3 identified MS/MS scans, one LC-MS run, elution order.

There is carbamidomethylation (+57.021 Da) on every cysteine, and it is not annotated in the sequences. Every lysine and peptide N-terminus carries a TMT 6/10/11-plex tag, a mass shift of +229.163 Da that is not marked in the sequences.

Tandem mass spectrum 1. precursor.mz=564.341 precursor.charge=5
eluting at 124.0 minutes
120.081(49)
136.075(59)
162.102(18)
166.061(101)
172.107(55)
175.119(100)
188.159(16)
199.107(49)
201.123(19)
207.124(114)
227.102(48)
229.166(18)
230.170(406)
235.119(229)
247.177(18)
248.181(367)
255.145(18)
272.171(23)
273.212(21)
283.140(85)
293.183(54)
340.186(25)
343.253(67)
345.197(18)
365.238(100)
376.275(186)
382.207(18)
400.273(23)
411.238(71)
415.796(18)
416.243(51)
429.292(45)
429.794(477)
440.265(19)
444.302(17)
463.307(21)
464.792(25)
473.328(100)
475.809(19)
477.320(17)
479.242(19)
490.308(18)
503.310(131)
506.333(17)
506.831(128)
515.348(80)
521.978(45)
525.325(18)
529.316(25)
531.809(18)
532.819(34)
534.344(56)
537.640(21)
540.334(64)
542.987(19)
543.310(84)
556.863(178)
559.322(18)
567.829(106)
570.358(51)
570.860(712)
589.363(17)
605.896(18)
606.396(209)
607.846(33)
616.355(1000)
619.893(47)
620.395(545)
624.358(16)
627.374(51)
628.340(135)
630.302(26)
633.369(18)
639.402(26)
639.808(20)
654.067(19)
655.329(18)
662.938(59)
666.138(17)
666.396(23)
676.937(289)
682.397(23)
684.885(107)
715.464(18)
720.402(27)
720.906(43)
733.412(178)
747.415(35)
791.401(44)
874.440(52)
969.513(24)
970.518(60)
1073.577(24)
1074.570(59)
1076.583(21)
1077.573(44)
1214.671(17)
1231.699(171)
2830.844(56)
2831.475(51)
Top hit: LTGKPGQVLPHPELCTVRK
How sure: confident
Next best: none close
Fragment matches:
* 199.107 = internal-PE-CO
* 201.123 = internal-TV
* 207.124 = internal-PH-CO
* 227.102 = internal-PE
* 230.170 = cleaved tag
* 235.119 = internal-PH
* 283.140 = internal-PGQ
* 340.186 = internal-PEL
* 343.253 = b1
* 376.275 = y1
* 382.207 = internal-PGQV
* 411.238 = y8+++
* 429.794 = b4++
* 444.302 = b2
* 473.328 = a3
* 503.310 = y6++
* 506.831 = b6++
* 515.348 = y2-NH3
* 567.829 = y7++
* 570.860 = b7++
* 607.846 = y8-NH3++
* 616.355 = y8++
* 620.395 = b8++
* 676.937 = b9++
* 684.885 = y9++
* 715.464 = y4-NH3
* 733.412 = y10++
* 1214.671 = y8-NH3
* 1231.699 = y8

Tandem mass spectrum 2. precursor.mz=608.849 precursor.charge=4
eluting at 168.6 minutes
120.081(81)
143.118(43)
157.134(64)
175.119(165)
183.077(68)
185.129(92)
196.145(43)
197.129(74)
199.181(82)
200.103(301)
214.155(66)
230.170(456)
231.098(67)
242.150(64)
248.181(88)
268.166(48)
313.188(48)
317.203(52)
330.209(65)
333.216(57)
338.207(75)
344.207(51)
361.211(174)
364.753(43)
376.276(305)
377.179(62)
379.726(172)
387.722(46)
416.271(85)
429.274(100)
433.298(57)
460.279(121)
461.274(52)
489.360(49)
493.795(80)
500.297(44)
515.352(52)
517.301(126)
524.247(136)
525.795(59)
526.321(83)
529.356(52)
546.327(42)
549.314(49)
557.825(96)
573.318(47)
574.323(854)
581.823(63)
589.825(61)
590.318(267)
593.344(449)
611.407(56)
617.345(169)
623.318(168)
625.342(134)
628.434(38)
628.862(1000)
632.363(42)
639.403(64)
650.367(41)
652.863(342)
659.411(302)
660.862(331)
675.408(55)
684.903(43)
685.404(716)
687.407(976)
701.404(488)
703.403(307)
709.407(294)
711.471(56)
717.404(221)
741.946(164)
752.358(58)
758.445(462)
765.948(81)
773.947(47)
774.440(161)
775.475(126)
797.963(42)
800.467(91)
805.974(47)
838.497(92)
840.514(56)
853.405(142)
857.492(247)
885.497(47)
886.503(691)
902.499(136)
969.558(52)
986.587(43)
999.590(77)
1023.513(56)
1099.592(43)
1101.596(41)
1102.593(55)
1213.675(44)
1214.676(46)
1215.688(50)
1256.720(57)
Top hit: MVGGIAQIIAAQEEM[+15.9949]LRK
How sure: confident
Next best: none close
Fragment matches:
* 230.170 = cleaved tag
* 242.150 = internal-GIA
* 313.188 = internal-IAQ
* 333.216 = a1
* 361.211 = b1
* 376.276 = y1
* 429.274 = y5-CH4SO++
* 460.279 = b2
* 461.274 = y5++
* 493.795 = y6-CH4SO++
* 515.352 = y2-NH3
* 517.301 = b3
* 525.795 = y6++
* 546.327 = a4
* 557.825 = y7-CH4SO++
* 574.323 = b4
* 589.825 = y7++
* 593.344 = y8-CH4SO++
* 625.342 = y8++
* 628.434 = y3-NH3
* 628.862 = y9-CH4SO++
* 659.411 = a5
* 660.862 = y9++
* 685.404 = y10-CH4SO++
* 687.407 = b5
* 717.404 = y10++
* 741.946 = y11-CH4SO++
* 758.445 = b6
* 773.947 = y11++
* 775.475 = y4-NH3
* 886.503 = b7
* 986.587 = y6-CH4SO
* 999.590 = b8
* 1256.720 = y9-CH4SO

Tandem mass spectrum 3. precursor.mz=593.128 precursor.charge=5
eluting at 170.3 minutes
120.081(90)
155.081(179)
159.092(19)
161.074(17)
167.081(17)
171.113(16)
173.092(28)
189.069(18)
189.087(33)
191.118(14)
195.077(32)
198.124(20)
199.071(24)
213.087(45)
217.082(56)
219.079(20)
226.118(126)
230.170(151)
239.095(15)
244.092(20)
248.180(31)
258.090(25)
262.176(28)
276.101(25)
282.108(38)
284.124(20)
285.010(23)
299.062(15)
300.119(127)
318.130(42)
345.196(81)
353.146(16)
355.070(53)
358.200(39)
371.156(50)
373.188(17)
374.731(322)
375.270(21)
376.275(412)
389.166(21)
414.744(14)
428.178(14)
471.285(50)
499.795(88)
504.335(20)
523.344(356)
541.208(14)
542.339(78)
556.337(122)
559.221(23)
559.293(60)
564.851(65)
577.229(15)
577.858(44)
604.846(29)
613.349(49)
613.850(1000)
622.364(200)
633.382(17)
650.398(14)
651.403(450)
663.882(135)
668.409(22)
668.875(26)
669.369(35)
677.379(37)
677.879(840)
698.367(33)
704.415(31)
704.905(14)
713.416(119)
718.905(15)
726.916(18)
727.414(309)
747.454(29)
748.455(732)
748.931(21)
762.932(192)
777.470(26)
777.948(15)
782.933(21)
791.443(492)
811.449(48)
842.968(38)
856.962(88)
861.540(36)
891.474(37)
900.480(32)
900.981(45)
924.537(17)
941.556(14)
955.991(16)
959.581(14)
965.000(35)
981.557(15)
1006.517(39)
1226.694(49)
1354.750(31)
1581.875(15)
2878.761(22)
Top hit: DVDRIIGLDQVAGMSETALPGAFK
How sure: confident
Next best: none close
Fragment matches:
* 120.081 = Imm-F
* 155.081 = internal-PG
* 161.074 = internal-GM-CO
* 171.113 = internal-IG
* 173.092 = internal-TA
* 189.069 = internal-GM
* 189.087 = internal-SE-CO
* 199.071 = internal-SE-H2O
* 217.082 = internal-SE
* 219.079 = internal-MS
* 226.118 = internal-PGA
* 230.170 = cleaved tag
* 244.092 = internal-DQ
* 258.090 = internal-GMS-H2O
* 262.176 = y2++
* 276.101 = internal-GMS
* 300.119 = internal-SET-H2O
* 318.130 = internal-SET
* 345.196 = b1
* 358.200 = b4++
* 373.188 = internal-PGAF
* 374.731 = y5++
* 376.275 = y1
* 389.166 = internal-SETA
* 414.744 = b5++
* 471.285 = b6++
* 499.795 = b7++
* 523.344 = y2
* 556.337 = b8++
* 559.293 = b3
* 604.846 = b9-H2O++
* 613.850 = b9++
* 651.403 = y4
* 668.875 = b10-H2O++
* 669.369 = b10-NH3++
* 677.879 = b10++
* 698.367 = b4-NH3
* 718.905 = b11-NH3++
* 727.414 = b11++
* 748.455 = y5
* 762.932 = b12++
* 782.933 = b13-NH3++
* 791.443 = b13++
* 811.449 = b5-NH3
* 856.962 = b14++
* 861.540 = y6
* 891.474 = b15-H2O++
* 900.480 = b15++
* 900.981 = b15++ M+1
* 924.537 = b6-NH3
* 941.556 = b6
* 955.991 = b16-H2O++
* 965.000 = b16++
* 981.557 = b7-NH3
* 1006.517 = b17-H2O++
* 1226.694 = b9
* 1354.750 = b10
* 1581.875 = b13

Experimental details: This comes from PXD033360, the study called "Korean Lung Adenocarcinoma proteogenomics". Sample from Homo sapiens. Conditions of this sample: material: lung tissue; clinical group: never-smoker lung adenocarcinoma without EGFR or ALK alteration; extract: tryptic peptides, high-pH reversed-phase fraction, global proteome; fraction: 24. For digestion, trypsin was used. Precursors were fragmented using HCD; instrument: Q Exactive.